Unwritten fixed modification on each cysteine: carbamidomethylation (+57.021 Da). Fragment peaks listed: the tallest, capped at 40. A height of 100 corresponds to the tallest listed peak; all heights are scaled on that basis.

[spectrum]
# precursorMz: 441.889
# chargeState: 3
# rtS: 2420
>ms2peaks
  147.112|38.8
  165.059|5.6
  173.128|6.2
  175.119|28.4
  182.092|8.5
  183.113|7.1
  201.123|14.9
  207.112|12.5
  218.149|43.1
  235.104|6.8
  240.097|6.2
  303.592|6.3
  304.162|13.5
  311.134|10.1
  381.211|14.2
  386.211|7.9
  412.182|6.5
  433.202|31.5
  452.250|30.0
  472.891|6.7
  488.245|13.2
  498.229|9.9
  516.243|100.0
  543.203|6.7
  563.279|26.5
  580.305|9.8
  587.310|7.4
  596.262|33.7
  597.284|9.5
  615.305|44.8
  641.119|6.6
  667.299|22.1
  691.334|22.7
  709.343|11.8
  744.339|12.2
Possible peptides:
1. ERTEVEQAYAK (confidence 99%)
PTMs: none | Molecular formula: C56H90N16O21 | Theoretical neutral mass: 1322.6466 Da | Explained intensity: 67% | Backbone bonds with an ion: 7 of 10 | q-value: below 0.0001 | Neutral mass: 1322.645 Da
Interpreted peaks: 516.243 b4 | 615.305 b5 | 218.149 y2 | 147.112 y1 | 452.250 y4 | 563.279 y5-NH3 | 691.334 y6-H2O | 201.123 y2-NH3 | 381.211 y3 | 488.245 a4 | 207.112 internal-AY-CO | 744.339 b6 | 709.343 y6 | 498.229 b4-H2O | 580.305 y5 | 597.284 b5-H2O | 587.310 a5 | 235.104 internal-AY

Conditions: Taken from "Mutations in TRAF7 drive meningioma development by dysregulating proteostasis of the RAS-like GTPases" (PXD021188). Taxon: Homo sapiens. Tryptic digests of meningeal cells; about 3 µg peptides on an Ultimate 3000 RSLCnano with in-house C18 column and 140 min gradient, coupled to a Q Exactive HF; data-dependent top-16 acquisition, positive mode, HCD. Protein digestion was performed with trypsin. Tandem mass spectra were obtained on Q Exactive HF.